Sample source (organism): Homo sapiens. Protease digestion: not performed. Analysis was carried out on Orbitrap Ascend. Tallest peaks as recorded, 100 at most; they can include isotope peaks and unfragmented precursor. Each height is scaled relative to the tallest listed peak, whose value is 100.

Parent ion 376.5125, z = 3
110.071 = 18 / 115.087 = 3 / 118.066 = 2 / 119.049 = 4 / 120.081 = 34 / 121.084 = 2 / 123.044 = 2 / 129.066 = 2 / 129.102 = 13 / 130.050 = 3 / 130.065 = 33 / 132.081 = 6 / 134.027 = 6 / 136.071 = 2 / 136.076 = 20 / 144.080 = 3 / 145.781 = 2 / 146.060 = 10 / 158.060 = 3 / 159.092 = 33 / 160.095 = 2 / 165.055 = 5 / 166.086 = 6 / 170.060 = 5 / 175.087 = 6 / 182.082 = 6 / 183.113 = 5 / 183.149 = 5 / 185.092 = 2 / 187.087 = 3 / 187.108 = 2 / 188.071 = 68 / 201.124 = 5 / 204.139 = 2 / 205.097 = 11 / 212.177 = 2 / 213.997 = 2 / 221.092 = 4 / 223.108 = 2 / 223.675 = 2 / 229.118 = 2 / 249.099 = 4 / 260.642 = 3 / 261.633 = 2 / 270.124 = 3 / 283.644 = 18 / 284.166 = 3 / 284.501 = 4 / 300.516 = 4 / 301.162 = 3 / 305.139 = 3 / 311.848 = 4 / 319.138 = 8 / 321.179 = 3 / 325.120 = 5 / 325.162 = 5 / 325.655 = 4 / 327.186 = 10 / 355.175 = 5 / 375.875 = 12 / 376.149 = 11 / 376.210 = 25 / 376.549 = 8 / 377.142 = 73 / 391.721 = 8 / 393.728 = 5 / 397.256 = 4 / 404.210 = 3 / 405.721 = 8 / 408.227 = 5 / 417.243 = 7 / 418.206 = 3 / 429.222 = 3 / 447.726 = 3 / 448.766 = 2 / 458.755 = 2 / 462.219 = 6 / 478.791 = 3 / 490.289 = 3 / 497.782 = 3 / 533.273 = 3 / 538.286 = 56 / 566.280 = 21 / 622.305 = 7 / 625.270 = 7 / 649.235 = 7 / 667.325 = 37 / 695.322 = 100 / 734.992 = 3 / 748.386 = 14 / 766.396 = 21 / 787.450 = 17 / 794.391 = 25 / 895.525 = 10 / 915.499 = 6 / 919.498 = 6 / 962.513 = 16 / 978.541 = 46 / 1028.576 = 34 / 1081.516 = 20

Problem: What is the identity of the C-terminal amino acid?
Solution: Tryptophan (W).

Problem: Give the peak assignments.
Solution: 205.10 y1, 301.16 b3, 429.22 b4, 566.28 b5, 283.64 b5^2+, 695.32 b6, 794.39 b7, 462.22 b8^2+, 187.09 y1-H2O, 538.29 a5, 667.33 a6, 766.40 a7, 110.07 imm. H, 159.09 imm. W, 160.10 imm. W M+1

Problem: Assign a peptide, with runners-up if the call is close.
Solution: GSRQHEVEW 0.99

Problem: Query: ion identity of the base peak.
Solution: The m/z 695.322 peak is b6, meaning the first 6 residues (GSRQHE), charge 1+.

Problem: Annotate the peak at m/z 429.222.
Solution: The peak at m/z 429.222 is assigned to b4, which represents the first 4 residues (GSRQ), charge 1+.

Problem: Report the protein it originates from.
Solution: Transmembrane protein 62 (TMEM62, Q0P6H9), residues 110 to 118.